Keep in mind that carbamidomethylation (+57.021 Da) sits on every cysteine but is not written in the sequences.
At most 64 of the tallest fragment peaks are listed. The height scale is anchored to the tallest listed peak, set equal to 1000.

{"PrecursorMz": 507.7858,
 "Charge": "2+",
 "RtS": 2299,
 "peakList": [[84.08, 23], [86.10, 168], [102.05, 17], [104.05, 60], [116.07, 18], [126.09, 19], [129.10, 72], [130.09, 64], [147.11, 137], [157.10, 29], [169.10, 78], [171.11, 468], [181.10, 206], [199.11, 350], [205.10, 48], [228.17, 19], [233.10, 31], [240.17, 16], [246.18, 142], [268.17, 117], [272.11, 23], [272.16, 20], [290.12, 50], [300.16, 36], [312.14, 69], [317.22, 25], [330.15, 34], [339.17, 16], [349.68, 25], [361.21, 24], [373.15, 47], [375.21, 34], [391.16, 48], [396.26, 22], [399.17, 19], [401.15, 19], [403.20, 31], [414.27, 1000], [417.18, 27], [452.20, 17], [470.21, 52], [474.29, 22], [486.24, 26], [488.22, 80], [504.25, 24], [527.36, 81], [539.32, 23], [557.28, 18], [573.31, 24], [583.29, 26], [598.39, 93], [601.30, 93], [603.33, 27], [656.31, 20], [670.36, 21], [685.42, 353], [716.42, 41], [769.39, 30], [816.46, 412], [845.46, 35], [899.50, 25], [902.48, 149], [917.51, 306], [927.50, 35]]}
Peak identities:
84.08,immonium K-NH3
86.10,immonium L/I
104.05,immonium M
129.10,y_1-H2O
130.09,y_1-NH3
147.11,y_1
169.10,int(PA)
171.11,a_2
181.10,b_2-H2O
199.11,b_2
205.10,int(TM-CO)
228.17,y_2-H2O
233.10,int(TM)
246.18,y_2
268.17,int(PAV)
272.11,int(MSA-H2O)
272.16,int(SAI)
290.12,int(MSA)
312.14,b_3-H2O
317.22,y_3
330.15,b_3
391.16,int(TMSA)
396.26,y_4-H2O
399.17,b_4-H2O
403.20,int(MSAI)
414.27,y_4
417.18,b_4
470.21,b_5-H2O
488.22,b_5
527.36,y_5
573.31,a_6
583.29,b_6-H2O
598.39,y_6
601.30,b_6
685.42,y_7
769.39,b_8
816.46,y_8
899.50,y_9-H2O
917.51,y_9
Likeliest peptide: PTMSAIPAVK - 99%
Molecular formula: C45H79N11O13S | Matched intensity: 87% | Cleavages seen: 9 of 9 | Specificity: one end was not made by the enzyme

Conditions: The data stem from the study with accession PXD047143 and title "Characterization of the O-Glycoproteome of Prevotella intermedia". Taxonomy: Prevotella intermedia ATCC 25611 = DSM 20706. Experimental condition: strain: ATCC 25611. Proteolytic enzyme: trypsin. MS/MS acquired on Orbitrap Fusion Lumos.